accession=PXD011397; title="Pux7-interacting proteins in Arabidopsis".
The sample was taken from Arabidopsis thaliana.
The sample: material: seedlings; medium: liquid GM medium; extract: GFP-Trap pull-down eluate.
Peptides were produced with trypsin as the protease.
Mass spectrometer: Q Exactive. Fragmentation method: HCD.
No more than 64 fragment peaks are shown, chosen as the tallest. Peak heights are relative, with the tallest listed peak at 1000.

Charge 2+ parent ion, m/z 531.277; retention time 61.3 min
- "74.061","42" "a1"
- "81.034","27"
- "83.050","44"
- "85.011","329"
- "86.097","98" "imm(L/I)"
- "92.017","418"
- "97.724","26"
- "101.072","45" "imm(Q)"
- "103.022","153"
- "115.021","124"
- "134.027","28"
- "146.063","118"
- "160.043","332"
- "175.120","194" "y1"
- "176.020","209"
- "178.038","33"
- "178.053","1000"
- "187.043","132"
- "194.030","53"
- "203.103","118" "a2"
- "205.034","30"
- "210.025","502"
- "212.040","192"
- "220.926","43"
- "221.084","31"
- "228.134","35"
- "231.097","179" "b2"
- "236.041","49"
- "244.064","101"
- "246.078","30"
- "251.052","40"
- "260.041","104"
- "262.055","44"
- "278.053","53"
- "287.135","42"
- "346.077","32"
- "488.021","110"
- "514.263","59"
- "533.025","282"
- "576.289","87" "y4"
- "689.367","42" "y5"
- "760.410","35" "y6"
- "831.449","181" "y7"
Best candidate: TEAALQC[+57.0215]IR
Match probability: 0.99
Molecular formula: C43H76N14O15S
Calculated mass: 1060.5335 Da
Intensity explained: 18%
Bonds covered: 5 of 8
Precursor neutral mass: 1060.539 Da
Order not fixed by the main ion series: T1-E2, Q6-I8